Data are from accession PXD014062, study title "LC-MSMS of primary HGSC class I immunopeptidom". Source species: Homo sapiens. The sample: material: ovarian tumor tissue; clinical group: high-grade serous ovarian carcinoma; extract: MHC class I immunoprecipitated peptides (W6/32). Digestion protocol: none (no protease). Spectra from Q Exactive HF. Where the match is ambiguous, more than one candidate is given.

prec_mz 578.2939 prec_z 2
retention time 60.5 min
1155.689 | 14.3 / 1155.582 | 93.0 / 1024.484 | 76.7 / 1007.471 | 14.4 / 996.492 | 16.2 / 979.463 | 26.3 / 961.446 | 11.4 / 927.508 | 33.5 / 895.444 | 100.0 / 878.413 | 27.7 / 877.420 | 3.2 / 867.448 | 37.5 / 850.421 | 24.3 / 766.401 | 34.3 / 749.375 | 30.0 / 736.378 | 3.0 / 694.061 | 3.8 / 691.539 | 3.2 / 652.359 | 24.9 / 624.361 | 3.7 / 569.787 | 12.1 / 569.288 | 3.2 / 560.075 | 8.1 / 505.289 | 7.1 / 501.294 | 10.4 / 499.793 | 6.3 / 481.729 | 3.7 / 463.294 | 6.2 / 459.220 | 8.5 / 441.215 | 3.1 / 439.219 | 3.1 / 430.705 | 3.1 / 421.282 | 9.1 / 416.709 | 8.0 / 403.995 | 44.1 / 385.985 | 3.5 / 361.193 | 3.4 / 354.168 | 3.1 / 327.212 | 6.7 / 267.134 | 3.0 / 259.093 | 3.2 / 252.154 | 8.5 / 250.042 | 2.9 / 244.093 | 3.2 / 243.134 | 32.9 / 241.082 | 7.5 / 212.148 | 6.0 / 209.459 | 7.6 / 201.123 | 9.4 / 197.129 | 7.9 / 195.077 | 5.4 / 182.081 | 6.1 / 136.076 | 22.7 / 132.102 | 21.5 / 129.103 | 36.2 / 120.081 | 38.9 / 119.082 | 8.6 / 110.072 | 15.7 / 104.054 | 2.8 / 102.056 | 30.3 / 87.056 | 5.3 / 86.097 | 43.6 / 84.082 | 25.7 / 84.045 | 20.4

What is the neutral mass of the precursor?
Evaluating 2 × (m/z − 1.00728) gives 1154.573 Da.

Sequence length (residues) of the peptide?
The peptide is 9 residues long.

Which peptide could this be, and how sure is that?
KRGYFNEEL - 0.98

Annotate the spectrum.
b7 = 895.444; parent = 1155.582; b8 = 1024.484; L/I immonium = 86.097; F immonium = 120.081; a7 = 867.448; b6 = 766.401; y2-H2O = 243.134; E immonium = 102.056; b6-NH3 = 749.375; b7-NH3 = 878.413; K-NH3 immonium = 84.082; b5 = 652.359; Y immonium = 136.076; y1 = 132.102; E-H2O immonium = 84.045; a8 = 996.492; parent-NH3^2 = 569.787; internal EE-H2O = 241.082; b4 = 505.289; N immonium = 87.056; a5 = 624.361; internal NE = 244.093; internal EE = 259.093; parent-H2O^2 = 569.288; b7-H2O^2 = 439.219

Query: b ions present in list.
b4, b5, b6, b7 and b8.

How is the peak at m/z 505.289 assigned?
m/z 505.289, ion b4, the first 4 residues (KRGY), charge 1+.

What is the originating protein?
Desmoplakin (DSP, P15924), residues 2393 to 2401.